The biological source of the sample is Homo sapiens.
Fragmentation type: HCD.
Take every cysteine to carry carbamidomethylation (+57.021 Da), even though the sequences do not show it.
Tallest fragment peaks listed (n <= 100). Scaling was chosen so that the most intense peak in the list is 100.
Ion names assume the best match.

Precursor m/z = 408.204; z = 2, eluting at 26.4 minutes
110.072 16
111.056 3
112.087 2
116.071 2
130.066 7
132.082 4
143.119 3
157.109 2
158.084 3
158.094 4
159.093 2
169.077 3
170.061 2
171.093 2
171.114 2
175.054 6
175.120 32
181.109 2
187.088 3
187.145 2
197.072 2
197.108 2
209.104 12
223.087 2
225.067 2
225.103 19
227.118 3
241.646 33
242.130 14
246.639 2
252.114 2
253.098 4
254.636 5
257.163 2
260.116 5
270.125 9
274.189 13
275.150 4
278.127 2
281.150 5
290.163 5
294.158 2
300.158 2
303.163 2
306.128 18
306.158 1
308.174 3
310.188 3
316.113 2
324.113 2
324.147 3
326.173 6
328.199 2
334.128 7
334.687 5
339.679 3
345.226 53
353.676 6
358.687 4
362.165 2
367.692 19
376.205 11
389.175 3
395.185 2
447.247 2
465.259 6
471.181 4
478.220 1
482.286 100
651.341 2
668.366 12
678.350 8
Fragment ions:
175.120 y1 +R
274.189 y2 +V
345.226 y3 +A
482.286 y4 +H
241.646 y4++
668.366 y5 +W
334.687 y5++
471.181 b3 +M(ox)WH
157.109 y1-H2O
158.094 y1-NH3
257.163 y2-NH3
328.199 y3-NH3
465.259 y4-NH3
651.341 y5-NH3
326.173 y5-NH3++
270.125 b2-CH4SO
316.113 b2-H2O
478.220 b4-CH4SO
306.128 a2
376.205 precursor-CH4SO++
143.119 int(AV-CO)
171.114 int(AV)
181.109 int(HA-CO)
209.104 int(HA)
308.174 int(HAV)
324.147 int(WH)
395.185 int(WHA)
110.072 immonium H
112.087 immonium R-NH3
159.093 immonium W
Call: M(ox)WHAVR
Confidence: 0.99
Mods: oxidation on M1; Chemical formula: C36H54N12O8S; Intensity explained: 67%; Protein match: Synaptotagmin-12 (SYT12, Q8IV01); Protein positions: 414-419; Precursor neutral mass: 814.393 Da